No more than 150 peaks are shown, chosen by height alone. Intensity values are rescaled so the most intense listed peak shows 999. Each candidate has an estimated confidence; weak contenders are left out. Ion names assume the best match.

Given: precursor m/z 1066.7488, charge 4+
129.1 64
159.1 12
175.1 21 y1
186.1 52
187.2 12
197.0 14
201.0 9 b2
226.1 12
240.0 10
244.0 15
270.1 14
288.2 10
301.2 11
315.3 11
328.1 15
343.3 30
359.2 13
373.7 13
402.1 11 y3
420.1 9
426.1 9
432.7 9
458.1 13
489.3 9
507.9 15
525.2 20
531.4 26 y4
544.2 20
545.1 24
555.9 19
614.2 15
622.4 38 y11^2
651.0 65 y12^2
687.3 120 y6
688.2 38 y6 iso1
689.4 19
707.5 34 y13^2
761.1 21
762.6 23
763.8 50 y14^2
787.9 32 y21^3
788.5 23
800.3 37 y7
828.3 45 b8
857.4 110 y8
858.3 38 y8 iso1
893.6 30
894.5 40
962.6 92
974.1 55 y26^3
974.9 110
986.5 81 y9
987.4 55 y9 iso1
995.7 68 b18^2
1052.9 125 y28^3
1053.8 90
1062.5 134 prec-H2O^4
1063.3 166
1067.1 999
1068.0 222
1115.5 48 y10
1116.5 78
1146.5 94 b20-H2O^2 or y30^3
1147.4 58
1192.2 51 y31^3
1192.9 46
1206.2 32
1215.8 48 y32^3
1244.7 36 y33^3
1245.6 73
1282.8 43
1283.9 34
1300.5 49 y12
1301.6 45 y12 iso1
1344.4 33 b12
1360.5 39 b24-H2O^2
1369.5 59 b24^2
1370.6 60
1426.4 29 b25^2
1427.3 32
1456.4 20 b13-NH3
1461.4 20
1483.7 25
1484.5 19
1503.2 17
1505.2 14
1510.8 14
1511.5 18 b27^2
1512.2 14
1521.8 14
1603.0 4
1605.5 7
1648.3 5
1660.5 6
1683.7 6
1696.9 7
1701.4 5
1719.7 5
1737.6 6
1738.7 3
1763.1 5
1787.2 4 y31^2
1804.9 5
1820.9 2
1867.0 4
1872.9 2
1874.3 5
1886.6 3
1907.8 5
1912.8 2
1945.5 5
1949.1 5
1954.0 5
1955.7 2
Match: ISSMNSAHC(triox)EHVEDEGESRYVLTDIIGKEEGIGVENLR (fair)
Neutral mass: 4262.966 Da

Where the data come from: organism=Xenopus laevis. The proteins were cleaved with trypsin. Instrument: Orbitrap Fusion, HCD. The fragment scans are low resolution (about ±0.5 m/z).